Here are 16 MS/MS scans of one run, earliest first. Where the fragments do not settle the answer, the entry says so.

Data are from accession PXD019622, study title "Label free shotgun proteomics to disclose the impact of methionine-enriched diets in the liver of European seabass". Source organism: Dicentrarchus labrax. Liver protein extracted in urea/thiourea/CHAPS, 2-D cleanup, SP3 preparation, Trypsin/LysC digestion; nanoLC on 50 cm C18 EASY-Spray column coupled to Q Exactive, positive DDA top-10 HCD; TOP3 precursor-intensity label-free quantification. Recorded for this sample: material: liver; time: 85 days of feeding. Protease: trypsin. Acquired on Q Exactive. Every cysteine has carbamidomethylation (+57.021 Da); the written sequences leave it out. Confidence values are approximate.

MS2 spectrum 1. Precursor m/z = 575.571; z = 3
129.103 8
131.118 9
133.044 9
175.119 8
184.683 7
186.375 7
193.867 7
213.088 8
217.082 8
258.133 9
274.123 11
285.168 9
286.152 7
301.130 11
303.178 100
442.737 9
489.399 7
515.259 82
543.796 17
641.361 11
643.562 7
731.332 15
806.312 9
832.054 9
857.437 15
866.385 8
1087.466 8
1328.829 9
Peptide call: ICYHM(ox)GSETDPDQR
Confidence: 90%
Organism: Dicentrarchus labrax
Marked peaks: 133.044 [immonium C(cam)] | 175.119 [y(1)] | 213.088 [int. DP] | 217.082 [int. SE] | 258.133 [y(4) 2+] | 274.123 [b(2)] | 285.168 [y(2)-H2O] | 286.152 [y(2)-NH3] | 301.130 [int. YH] | 303.178 [y(2)] | 515.259 [y(4)] | 731.332 [y(6)] | 806.312 [y(13) 2+] | 1087.466 [y(10)-CH4SO]

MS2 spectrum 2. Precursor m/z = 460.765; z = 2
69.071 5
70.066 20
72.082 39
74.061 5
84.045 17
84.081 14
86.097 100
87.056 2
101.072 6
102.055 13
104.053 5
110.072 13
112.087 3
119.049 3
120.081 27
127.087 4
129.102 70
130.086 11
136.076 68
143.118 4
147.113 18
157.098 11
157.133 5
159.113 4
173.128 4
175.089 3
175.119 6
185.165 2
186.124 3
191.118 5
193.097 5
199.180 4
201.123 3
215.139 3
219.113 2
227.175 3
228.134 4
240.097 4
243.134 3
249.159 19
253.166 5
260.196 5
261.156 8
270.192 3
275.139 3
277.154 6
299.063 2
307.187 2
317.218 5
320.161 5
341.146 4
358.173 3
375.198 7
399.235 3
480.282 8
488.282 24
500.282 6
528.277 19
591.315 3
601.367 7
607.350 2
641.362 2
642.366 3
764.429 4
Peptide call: GVYILNNK
Confidence: 99%
Organism: Dicentrarchus labrax
Marked peaks: 72.082 [immonium V] | 84.081 [immonium K-NH3] | 86.097 [immonium L/I] | 87.056 [immonium N] | 129.102 [a(2)] | 130.086 [y(1)-NH3] | 136.076 [immonium Y] | 147.113 [y(1)] | 157.098 [b(2)] | 199.180 [int. IL-CO] | 227.175 [int. IL] | 228.134 [int. LN] | 249.159 [int. YI-CO] | 261.156 [y(2)] | 277.154 [int. YI] | 320.161 [b(3)] | 358.173 [y(3)-NH3] | 375.198 [y(3)] | 488.282 [y(4)] | 601.367 [y(5)] | 642.366 [b(6)-H2O] | 764.429 [y(6)]

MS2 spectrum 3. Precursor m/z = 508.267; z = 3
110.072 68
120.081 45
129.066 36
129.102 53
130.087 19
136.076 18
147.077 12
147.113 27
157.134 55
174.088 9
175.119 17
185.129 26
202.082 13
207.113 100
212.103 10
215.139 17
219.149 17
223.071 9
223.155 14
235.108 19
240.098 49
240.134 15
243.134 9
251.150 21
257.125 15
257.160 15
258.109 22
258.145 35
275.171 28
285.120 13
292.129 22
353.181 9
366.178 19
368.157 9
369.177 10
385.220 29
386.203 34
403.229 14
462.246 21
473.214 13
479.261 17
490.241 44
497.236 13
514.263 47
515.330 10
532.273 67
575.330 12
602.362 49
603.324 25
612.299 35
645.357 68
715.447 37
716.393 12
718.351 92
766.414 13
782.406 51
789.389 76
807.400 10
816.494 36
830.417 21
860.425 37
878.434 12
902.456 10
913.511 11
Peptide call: EQIHIDAALEQQK
Confidence: 99%
Organism: Dicentrarchus labrax
Marked peaks: 110.072 [immonium H] | 129.102 [y(1)-H2O] | 130.087 [y(1)-NH3] | 147.113 [y(1)] | 157.134 [int. AL-CO] | 185.129 [int. AL] | 215.139 [int. LE-CO] | 223.155 [int. IH-CO] | 240.098 [b(2)-H2O] | 243.134 [int. LE] | 251.150 [int. IH] | 257.125 [int. QQ] | 257.160 [y(2)-H2O] | 258.109 [b(2)] | 258.145 [y(2)-NH3] | 275.171 [y(2)] | 353.181 [b(3)-H2O] | 366.178 [int. HID] | 385.220 [y(3)-H2O] | 386.203 [y(3)-NH3] | 403.229 [y(3)] | 479.261 [int. IHID] | 490.241 [b(4)-H2O] | 514.263 [y(4)-H2O] | 532.273 [y(4)] | 603.324 [b(5)-H2O] | 645.357 [y(5)] | 716.393 [y(6)] | 718.351 [b(6)-H2O] | 789.389 [b(7)-H2O] | 807.400 [b(7)] | 860.425 [b(8)-H2O] | 878.434 [b(8)] | 902.456 [y(8)]

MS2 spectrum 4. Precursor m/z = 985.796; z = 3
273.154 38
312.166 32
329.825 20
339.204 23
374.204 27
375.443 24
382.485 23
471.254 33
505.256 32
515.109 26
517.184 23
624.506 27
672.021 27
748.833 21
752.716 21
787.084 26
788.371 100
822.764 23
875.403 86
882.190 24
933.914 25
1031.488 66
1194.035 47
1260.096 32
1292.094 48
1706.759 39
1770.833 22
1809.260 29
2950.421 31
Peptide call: TSGKPVAASLCIGPEGDM(ox)HGVSPGECAVR
Confidence: 60%
Marked peaks: 273.154 [int. SGK] | 339.204 [int. PVAA] | 374.204 [b(4)] | 471.254 [b(5)] | 505.256 [y(4)] | 788.371 [y(7)] | 875.403 [y(8)] | 933.914 [y(18)-NH3 2+] | 1031.488 [y(10)] | 1706.759 [y(17)-CH4SO]

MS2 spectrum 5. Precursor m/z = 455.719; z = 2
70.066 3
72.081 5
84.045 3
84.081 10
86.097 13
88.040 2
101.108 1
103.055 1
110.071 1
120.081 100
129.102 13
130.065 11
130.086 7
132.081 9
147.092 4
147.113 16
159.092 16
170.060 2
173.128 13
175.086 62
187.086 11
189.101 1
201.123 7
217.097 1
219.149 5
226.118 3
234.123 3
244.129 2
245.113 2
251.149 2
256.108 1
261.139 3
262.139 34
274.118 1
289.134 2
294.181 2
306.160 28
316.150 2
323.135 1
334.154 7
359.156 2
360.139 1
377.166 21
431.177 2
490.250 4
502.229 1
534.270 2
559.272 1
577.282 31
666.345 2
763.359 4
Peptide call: FWSIDDK
Confidence: 99%
Organism: Dicentrarchus labrax
Marked peaks: 84.081 [immonium K-NH3] | 86.097 [immonium L/I] | 88.040 [immonium D] | 101.108 [immonium K] | 120.081 [immonium F] | 129.102 [y(1)-H2O] | 130.086 [y(1)-NH3] | 147.113 [y(1)] | 159.092 [immonium W] | 173.128 [int. SI-CO] | 201.123 [int. SI] | 244.129 [y(2)-H2O] | 245.113 [y(2)-NH3] | 256.108 [int. WS-H2O] | 262.139 [y(2)] | 274.118 [int. WS] | 306.160 [a(2)] | 316.150 [int. SID] | 334.154 [b(2)] | 359.156 [y(3)-H2O] | 360.139 [y(3)-NH3] | 377.166 [y(3)] | 431.177 [int. SIDD] | 490.250 [y(4)] | 502.229 [int. WSID] | 534.270 [b(4)] | 559.272 [y(5)-H2O] | 577.282 [y(5)] | 763.359 [y(6)]

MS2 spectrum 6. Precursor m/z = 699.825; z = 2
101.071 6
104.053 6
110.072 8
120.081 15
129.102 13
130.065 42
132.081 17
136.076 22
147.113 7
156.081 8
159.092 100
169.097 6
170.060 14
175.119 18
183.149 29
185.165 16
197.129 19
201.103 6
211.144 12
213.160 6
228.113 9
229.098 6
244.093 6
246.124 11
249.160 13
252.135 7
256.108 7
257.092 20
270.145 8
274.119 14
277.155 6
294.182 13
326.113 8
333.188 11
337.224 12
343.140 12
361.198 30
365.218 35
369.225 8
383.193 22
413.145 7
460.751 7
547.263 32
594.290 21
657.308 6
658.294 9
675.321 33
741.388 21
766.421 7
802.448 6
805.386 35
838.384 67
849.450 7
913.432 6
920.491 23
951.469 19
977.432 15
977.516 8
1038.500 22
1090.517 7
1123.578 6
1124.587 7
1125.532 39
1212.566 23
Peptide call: WSSSLYQGEWR
Confidence: 99%
Organism: Dicentrarchus labrax
Marked peaks: 101.071 [immonium Q] | 136.076 [immonium Y] | 159.092 [immonium W] | 175.119 [y(1)] | 246.124 [a(2)] | 249.160 [int. LY-CO] | 256.108 [b(2)-H2O] | 274.119 [b(2)] | 277.155 [int. LY] | 343.140 [b(3)-H2O] | 361.198 [y(2)] | 547.263 [y(4)] | 657.308 [y(5)-H2O] | 658.294 [y(5)-NH3] | 675.321 [y(5)] | 838.384 [y(6)] | 951.469 [y(7)] | 1038.500 [y(8)] | 1125.532 [y(9)] | 1212.566 [y(10)]

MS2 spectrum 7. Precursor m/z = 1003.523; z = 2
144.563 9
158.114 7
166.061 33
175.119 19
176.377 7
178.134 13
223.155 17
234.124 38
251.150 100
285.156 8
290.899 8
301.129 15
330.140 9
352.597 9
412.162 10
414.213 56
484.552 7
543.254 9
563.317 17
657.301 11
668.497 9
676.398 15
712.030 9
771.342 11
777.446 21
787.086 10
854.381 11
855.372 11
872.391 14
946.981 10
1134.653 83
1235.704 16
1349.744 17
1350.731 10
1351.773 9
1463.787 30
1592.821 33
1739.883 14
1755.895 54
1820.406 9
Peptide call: IHYENNTPFLTISSITR
Confidence: 99%
Organism: Dicentrarchus labrax
Marked peaks: 175.119 [y(1)] | 223.155 [a(2)] | 251.150 [b(2)] | 301.129 [int. HY] | 330.140 [int. NNT] | 414.213 [b(3)] | 543.254 [b(4)] | 563.317 [y(5)] | 657.301 [b(5)] | 676.398 [y(6)] | 771.342 [b(6)] | 777.446 [y(7)] | 854.381 [b(7)-H2O] | 855.372 [b(7)-NH3] | 872.391 [b(7)] | 946.981 [y(16) 2+] | 1134.653 [y(10)] | 1235.704 [y(11)] | 1349.744 [y(12)] | 1463.787 [y(13)] | 1592.821 [y(14)] | 1755.895 [y(15)]

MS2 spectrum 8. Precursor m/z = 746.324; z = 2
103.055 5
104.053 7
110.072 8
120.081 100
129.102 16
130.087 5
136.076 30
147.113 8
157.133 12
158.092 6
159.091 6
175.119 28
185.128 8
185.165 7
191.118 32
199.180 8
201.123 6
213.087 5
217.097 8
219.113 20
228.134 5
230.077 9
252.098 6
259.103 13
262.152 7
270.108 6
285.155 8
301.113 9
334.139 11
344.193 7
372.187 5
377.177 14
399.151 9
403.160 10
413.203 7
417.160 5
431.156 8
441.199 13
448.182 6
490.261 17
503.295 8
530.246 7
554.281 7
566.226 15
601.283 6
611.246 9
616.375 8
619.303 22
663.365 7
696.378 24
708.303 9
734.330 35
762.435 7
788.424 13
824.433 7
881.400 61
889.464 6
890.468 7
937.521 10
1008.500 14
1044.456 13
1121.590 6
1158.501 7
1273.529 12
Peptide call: FADNYFDEISDR
Confidence: 99%
Organism: Dicentrarchus labrax
Marked peaks: 120.081 [immonium F] | 136.076 [immonium Y] | 158.092 [y(1)-NH3] | 175.119 [y(1)] | 191.118 [a(2)] | 201.123 [int. IS] | 219.113 [b(2)] | 230.077 [int. DN] | 301.113 [int. ADN] | 334.139 [b(3)] | 377.177 [y(3)] | 431.156 [b(4)-NH3] | 441.199 [y(7) 2+] | 448.182 [b(4)] | 490.261 [y(4)] | 611.246 [b(5)] | 619.303 [y(5)] | 734.330 [y(6)] | 881.400 [y(7)] | 1044.456 [y(8)] | 1158.501 [y(9)] | 1273.529 [y(10)]

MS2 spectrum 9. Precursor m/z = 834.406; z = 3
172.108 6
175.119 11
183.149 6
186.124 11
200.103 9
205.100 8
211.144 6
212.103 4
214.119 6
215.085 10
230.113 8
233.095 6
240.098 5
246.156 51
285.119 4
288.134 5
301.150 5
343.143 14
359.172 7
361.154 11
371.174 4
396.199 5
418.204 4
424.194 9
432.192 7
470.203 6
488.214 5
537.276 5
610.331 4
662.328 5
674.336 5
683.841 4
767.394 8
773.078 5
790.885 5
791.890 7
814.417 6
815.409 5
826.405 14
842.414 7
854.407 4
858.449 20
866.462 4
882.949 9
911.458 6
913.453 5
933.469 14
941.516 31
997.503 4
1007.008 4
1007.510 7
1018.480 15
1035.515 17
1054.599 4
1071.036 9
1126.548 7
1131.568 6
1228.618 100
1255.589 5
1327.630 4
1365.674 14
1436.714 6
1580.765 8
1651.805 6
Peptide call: MTQAGFTIAGSAHPICPVMLGDAR
Confidence: 99%
Organism: Dicentrarchus labrax
Marked peaks: 172.108 [int. QA-CO] | 175.119 [y(1)] | 183.149 [int. PI-CO] | 200.103 [int. QA] | 205.100 [a(2)] | 211.144 [int. PI] | 212.103 [int. TQ-H2O] | 215.085 [b(2)-H2O] | 230.113 [int. TQ] | 233.095 [b(2)] | 246.156 [y(2)] | 301.150 [int. TQA] | 343.143 [b(3)-H2O] | 361.154 [b(3)] | 371.174 [int. PIC] | 418.204 [y(4)] | 432.192 [b(4)] | 662.328 [y(6)] | 674.336 [y(12)-H2O 2+] | 790.885 [y(15) 2+] | 826.405 [y(16) 2+] | 858.449 [y(8)] | 882.949 [y(17) 2+] | 933.469 [y(18) 2+] | 1007.008 [y(19) 2+] | 1007.510 [y(19) 2+ M+1] | 1018.480 [y(9)] | 1035.515 [y(20) 2+] | 1126.548 [y(22)-NH3 2+] | 1131.568 [y(10)] | 1228.618 [y(11)] | 1255.589 [b(13)-H2O] | 1365.674 [y(12)] | 1436.714 [y(13)] | 1580.765 [y(15)] | 1651.805 [y(16)]

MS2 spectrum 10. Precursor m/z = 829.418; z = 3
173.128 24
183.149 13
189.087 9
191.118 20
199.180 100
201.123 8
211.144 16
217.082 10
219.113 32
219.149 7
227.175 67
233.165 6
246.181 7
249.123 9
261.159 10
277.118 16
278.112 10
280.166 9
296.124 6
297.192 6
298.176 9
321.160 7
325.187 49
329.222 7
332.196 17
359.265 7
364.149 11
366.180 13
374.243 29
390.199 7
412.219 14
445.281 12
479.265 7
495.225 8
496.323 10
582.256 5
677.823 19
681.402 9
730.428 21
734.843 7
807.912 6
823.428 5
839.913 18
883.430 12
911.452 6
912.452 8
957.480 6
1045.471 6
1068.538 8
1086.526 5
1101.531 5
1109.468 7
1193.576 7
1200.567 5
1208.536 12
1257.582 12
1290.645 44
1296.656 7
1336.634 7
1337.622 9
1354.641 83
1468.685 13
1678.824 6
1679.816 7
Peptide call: IIFAFESPLNPGNEEM(ox)GQHLVK
Confidence: 99%
Organism: Dicentrarchus labrax
Marked peaks: 183.149 [int. PL-CO] | 189.087 [int. ES-CO] | 191.118 [int. FA-CO] | 199.180 [a(2)] | 211.144 [int. PL] | 217.082 [int. ES] | 219.113 [int. FA] | 227.175 [b(2)] | 233.165 [int. IF-CO] | 246.181 [y(2)] | 249.123 [int. FE-CO] | 261.159 [int. IF] | 277.118 [int. FE] | 280.166 [int. SPL-H2O] | 298.176 [int. SPL] | 325.187 [int. PLN] | 332.196 [int. IFA] | 359.265 [y(3)] | 364.149 [int. FES] | 366.180 [int. FAF] | 374.243 [b(3)] | 412.219 [int. SPLN] | 445.281 [b(4)] | 479.265 [int. IFAF] | 495.225 [int. FAFE] | 496.323 [y(4)] | 677.823 [y(12) 2+] | 681.402 [y(6)] | 734.843 [y(13) 2+] | 807.912 [y(15)-CH4SO 2+] | 839.913 [y(15) 2+] | 883.430 [y(16) 2+] | 957.480 [y(8)] | 1086.526 [y(9)] | 1200.567 [y(10)] | 1257.582 [y(11)] | 1290.645 [y(12)-CH4SO] | 1336.634 [y(12)-H2O] | 1337.622 [y(12)-NH3] | 1354.641 [y(12)] | 1468.685 [y(13)] | 1678.824 [y(15)] | 1679.816 [y(15) M+1]

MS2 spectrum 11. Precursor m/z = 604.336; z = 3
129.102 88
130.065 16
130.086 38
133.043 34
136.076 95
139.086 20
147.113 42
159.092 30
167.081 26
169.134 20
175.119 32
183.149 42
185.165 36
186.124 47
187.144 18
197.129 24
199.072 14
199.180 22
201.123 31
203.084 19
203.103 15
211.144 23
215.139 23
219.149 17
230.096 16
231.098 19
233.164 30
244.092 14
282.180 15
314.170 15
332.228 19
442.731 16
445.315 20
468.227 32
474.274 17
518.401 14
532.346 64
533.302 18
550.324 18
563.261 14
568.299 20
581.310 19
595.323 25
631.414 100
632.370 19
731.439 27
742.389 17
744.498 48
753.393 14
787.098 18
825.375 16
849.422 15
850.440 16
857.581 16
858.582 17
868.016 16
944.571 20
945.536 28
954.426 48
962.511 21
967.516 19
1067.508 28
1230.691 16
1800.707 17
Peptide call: CPPLLEDELLVSIGKK
Confidence: 95%
Organism: Dicentrarchus labrax
Marked peaks: 129.102 [y(1)-H2O] | 130.086 [y(1)-NH3] | 133.043 [a(1)] | 147.113 [y(1)] | 230.096 [a(2)] | 332.228 [y(3)] | 445.315 [y(4)] | 468.227 [b(4)] | 532.346 [y(5)] | 550.324 [int. PPLLE] | 568.299 [int. PLLED] | 581.310 [b(5)] | 631.414 [y(6)] | 744.498 [y(7)] | 825.375 [b(7)] | 857.581 [y(8)] | 858.582 [y(8) M+1] | 954.426 [b(8)] | 1067.508 [b(9)] | 1230.691 [y(11)]

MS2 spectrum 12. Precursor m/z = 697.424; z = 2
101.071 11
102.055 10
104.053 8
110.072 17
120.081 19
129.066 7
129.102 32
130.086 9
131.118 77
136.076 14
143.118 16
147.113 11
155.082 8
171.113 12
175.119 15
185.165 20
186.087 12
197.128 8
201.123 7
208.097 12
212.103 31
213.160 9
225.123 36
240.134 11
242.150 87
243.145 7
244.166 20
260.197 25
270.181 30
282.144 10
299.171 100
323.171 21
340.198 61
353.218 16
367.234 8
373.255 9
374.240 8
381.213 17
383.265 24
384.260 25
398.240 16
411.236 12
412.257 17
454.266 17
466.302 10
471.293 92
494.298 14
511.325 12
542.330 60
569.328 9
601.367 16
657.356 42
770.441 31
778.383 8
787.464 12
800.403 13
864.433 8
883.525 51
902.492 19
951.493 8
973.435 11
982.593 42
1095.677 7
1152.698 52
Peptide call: LQGLVLIDAPNKL
Confidence: 99%
Organism: Dicentrarchus labrax
Marked peaks: 101.071 [immonium Q] | 143.118 [int. GL-CO] | 171.113 [int. GL] | 185.165 [int. LV-CO] | 186.087 [int. QG] | 212.103 [int. PN] | 213.160 [int. LV] | 225.123 [b(2)-NH3] | 242.150 [b(2)] | 243.145 [int. NK] | 260.197 [y(2)] | 270.181 [int. GLV] | 282.144 [b(3)-NH3] | 299.171 [b(3)] | 340.198 [int. PNK] | 374.240 [y(3)] | 383.265 [int. GLVL] | 384.260 [a(4)] | 398.240 [int. QGLV] | 411.236 [int. APNK] | 412.257 [b(4)] | 454.266 [y(4)-NH3] | 471.293 [y(4)] | 494.298 [b(5)-NH3] | 511.325 [b(5)] | 542.330 [y(5)] | 657.356 [y(6)] | 770.441 [y(7)] | 883.525 [y(8)] | 982.593 [y(9)] | 1095.677 [y(10)] | 1152.698 [y(11)]

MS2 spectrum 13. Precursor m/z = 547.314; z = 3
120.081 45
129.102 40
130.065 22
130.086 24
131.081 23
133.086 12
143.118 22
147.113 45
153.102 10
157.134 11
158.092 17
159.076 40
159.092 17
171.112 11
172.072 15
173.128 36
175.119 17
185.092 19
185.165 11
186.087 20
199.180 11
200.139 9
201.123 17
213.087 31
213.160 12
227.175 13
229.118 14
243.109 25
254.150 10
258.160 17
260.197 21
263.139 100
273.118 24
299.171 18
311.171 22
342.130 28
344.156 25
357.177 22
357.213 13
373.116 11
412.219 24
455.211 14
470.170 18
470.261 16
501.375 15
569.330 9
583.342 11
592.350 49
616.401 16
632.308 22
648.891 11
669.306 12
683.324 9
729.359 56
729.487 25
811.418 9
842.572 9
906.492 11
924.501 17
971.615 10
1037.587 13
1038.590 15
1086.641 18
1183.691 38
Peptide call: TGNAIPDELLDKLIK
Confidence: 99%
Organism: Dicentrarchus labrax
Marked peaks: 129.102 [y(1)-H2O] | 130.086 [y(1)-NH3] | 131.081 [a(2)] | 147.113 [y(1)] | 159.076 [b(2)] | 243.109 [int. GNA] | 260.197 [y(2)] | 273.118 [b(3)] | 299.171 [int. NAI] | 342.130 [int. PDE] | 344.156 [b(4)] | 357.213 [int. LDK] | 455.211 [int. IPDE] | 501.375 [y(4)] | 583.342 [y(10)-H2O 2+] | 592.350 [y(10) 2+] | 616.401 [y(5)] | 648.891 [y(11) 2+] | 683.324 [int. PDELLD] | 729.487 [y(6)] | 842.572 [y(7)] | 971.615 [y(8)] | 1086.641 [y(9)] | 1183.691 [y(10)]

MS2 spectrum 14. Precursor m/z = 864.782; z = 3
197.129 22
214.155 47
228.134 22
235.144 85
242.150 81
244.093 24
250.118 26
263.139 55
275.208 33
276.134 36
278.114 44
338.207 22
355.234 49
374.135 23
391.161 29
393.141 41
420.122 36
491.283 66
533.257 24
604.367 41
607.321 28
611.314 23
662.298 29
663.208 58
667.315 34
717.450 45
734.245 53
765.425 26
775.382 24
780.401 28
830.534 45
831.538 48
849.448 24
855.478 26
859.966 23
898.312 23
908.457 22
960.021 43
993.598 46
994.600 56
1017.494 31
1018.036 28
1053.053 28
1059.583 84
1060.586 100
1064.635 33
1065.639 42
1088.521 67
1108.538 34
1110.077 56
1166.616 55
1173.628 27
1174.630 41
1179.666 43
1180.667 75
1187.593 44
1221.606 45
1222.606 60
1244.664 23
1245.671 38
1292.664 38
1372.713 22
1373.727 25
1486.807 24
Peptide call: AHTASAQLQAELAIVANQIEEQEK
Confidence: 99%
Organism: Dicentrarchus labrax
Marked peaks: 533.257 [y(4)] | 611.314 [b(12) 2+] | 662.298 [y(5)] | 667.315 [b(7)] | 775.382 [y(6)] | 780.401 [b(8)] | 908.457 [b(9)] | 1017.494 [y(8)] | 1088.521 [y(9)] | 1108.538 [b(11)] | 1187.593 [y(10)] | 1292.664 [b(13)] | 1486.807 [b(15)-H2O]

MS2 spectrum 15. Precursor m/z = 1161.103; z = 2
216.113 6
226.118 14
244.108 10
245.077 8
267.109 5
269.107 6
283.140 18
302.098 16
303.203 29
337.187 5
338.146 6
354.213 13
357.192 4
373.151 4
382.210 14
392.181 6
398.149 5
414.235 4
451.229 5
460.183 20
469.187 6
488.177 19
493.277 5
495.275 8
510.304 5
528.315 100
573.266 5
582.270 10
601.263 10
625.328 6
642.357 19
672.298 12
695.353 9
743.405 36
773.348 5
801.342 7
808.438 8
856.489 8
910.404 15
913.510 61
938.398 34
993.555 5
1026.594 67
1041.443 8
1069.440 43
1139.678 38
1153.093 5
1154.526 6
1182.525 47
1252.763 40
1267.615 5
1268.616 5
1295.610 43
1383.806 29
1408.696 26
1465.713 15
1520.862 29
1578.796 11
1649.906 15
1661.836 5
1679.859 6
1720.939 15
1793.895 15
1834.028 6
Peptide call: DEGWLAEHMLILGITNPQGVK
Confidence: 99%
Organism: Dicentrarchus labrax
Marked peaks: 216.113 [int. GW-CO] | 226.118 [int. PQ] | 244.108 [int. GW] | 245.077 [b(2)] | 267.109 [int. EH] | 269.107 [int. HM] | 283.140 [int. PQG] | 302.098 [b(3)] | 303.203 [y(3)] | 338.146 [int. AEH] | 357.192 [int. GWL] | 373.151 [int. EGW] | 382.210 [int. PQGV] | 398.149 [int. EHM] | 414.235 [y(4)-NH3] | 451.229 [int. LAEH] | 460.183 [a(4)] | 469.187 [int. AEHM] | 488.177 [b(4)] | 495.275 [int. HMLI] | 528.315 [y(5)] | 573.266 [a(5)] | 601.263 [b(5)] | 625.328 [y(6)-NH3] | 642.357 [y(6)] | 672.298 [b(6)] | 743.405 [y(7)] | 773.348 [a(7)] | 801.342 [b(7)] | 856.489 [y(8)] | 910.404 [a(8)] | 913.510 [y(9)] | 938.398 [b(8)] | 1026.594 [y(10)] | 1041.443 [a(9)] | 1069.440 [b(9)] | 1139.678 [y(11)] | 1154.526 [a(10)] | 1182.525 [b(10)] | 1252.763 [y(12)] | 1267.615 [a(11)] | 1268.616 [a(11) M+1] | 1295.610 [b(11)] | 1383.806 [y(13)] | 1408.696 [b(12)] | 1465.713 [b(13)] | 1520.862 [y(14)] | 1578.796 [b(14)] | 1649.906 [y(15)] | 1661.836 [b(15)-H2O] | 1679.859 [b(15)] | 1720.939 [y(16)] | 1793.895 [b(16)] | 1834.028 [y(17)]

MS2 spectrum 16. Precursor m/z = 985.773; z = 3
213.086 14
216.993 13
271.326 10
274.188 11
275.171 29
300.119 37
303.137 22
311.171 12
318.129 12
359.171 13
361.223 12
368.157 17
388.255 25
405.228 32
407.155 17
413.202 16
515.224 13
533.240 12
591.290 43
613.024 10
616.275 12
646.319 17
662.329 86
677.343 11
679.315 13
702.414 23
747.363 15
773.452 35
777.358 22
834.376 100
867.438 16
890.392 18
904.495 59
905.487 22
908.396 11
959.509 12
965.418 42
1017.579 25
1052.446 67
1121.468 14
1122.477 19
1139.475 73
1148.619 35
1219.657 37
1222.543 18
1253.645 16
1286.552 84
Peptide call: YDQATDTIMTVTESIFSSMGDAGEMVR
Confidence: 90%
Organism: Dicentrarchus labrax
Marked peaks: 274.188 [y(2)] | 300.119 [int. TDT-H2O] | 318.129 [int. TDT] | 405.228 [y(3)] | 407.155 [b(3)] | 591.290 [y(5)] | 662.329 [y(6)] | 777.358 [y(7)] | 834.376 [y(8)] | 890.392 [b(8)-H2O] | 908.396 [b(8)] | 965.418 [y(9)] | 1052.446 [y(10)] | 1121.468 [y(11)-H2O] | 1122.477 [b(10)-H2O] | 1139.475 [y(11)] | 1222.543 [b(11)-NH3] | 1286.552 [y(12)]